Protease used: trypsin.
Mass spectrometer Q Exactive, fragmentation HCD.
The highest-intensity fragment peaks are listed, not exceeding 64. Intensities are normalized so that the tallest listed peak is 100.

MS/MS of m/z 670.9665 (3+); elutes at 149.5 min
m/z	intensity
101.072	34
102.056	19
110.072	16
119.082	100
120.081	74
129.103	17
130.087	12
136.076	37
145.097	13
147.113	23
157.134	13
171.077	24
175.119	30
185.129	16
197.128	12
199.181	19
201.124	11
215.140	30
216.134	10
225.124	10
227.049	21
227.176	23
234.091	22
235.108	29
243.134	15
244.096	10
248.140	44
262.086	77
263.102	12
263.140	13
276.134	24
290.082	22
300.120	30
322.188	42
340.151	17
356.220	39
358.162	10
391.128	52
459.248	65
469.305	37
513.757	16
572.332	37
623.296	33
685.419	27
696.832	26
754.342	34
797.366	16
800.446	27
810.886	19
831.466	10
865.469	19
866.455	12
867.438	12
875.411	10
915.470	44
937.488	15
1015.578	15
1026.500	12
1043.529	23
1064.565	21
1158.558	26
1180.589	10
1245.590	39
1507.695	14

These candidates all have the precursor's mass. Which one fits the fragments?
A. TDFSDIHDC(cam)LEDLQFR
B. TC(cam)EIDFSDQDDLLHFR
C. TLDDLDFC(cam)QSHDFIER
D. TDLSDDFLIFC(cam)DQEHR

Candidate B. Matched b and y ions: 2 for A, 18 for B, 2 for C and 1 for D.

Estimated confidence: 99%
Fragment matches:
mz,ion
175.12,y1
322.19,y2
459.25,y3
572.33,y4
685.42,y5
800.45,y6
915.47,y7
1043.53,y8
1158.56,y9
1245.59,y10
623.30,y10^2+
696.83,y11^2+
1507.70,y12
754.34,y12^2+
810.89,y13^2+
875.41,y14^2+
262.09,b2
391.13,b3
1026.50,y8-NH3
513.76,y8-NH3^2+
234.09,a2
199.18,int(LL-CO)
215.14,int(EI-CO)
225.12,int(EI-H2O)
227.18,int(LL)
235.11,int(FS)
243.13,int(EI)
263.10,int(DF)
290.08,int(C(cam)E)
340.15,int(EID-H2O)
358.16,int(EID)
101.07,Q immonium
102.06,E immonium
110.07,H immonium
120.08,F immonium